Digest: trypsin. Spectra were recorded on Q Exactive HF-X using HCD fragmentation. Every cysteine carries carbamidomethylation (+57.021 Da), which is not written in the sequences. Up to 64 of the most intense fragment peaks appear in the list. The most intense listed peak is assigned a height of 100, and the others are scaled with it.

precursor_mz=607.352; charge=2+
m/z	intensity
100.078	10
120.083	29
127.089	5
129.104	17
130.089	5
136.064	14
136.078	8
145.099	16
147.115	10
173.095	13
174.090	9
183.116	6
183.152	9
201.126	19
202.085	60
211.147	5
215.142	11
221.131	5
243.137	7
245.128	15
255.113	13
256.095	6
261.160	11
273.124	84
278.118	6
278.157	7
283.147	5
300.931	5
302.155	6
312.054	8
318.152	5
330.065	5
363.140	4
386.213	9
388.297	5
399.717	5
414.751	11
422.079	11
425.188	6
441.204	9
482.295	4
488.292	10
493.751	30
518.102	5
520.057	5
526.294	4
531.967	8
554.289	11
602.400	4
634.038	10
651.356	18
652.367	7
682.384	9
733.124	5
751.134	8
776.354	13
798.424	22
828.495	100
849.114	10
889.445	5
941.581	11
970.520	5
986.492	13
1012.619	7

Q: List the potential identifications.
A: NSAIPEVDLKK
ID confidence: confident, 99%
Lower-ranked matches: n/a

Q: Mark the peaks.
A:
m/z 129.10: y1-H2O
m/z 130.09: y1-NH3
m/z 147.12: y1
m/z 174.09: a2
m/z 183.15: int. IP-CO
m/z 202.09: b2
m/z 211.15: int. IP
m/z 245.13: a3
m/z 255.11: b3-H2O
m/z 256.10: b3-NH3
m/z 273.12: b3
m/z 386.21: b4
m/z 388.30: y3
m/z 414.75: y7 2+
m/z 441.20: int. PEVD
m/z 554.29: int. PEVDL
m/z 602.40: y5
m/z 682.38: int. PEVDLK
m/z 828.50: y7
m/z 941.58: y8
m/z 1012.62: y9

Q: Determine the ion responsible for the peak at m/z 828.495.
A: The signal at m/z 828.495 is annotated y7: the last 7 residues (PEVDLKK), charge 1+.

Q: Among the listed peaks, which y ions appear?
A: y1, y3, y5, y7, y8 and y9.

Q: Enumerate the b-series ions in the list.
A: b2, b3 and b4.